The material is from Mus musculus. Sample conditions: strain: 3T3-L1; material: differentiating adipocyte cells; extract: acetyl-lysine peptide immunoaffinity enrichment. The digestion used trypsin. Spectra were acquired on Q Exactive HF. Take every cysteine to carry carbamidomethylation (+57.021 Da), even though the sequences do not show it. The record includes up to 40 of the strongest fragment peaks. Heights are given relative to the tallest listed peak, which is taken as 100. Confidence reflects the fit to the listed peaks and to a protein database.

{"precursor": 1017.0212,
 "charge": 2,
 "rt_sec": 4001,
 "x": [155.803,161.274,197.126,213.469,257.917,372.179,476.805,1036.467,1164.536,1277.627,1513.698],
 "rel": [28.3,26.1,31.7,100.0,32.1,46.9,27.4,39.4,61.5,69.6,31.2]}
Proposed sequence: LEELTK(+42.01)LQANCTNSITR
Match confidence: fairly confident
Formula: C84H145N25O31S
Theoretical neutral mass: 2032.0259 Da
Mass error: +1.0 ppm
Explained intensity: 44%
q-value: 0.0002
Measured neutral mass: 2032.028 Da
Residues whose order the peaks leave open: L1-E3, L4-K6, A9-R17
Ions assigned: y11 1277.63 | y10 1164.54 | b3 372.18 | y9 1036.47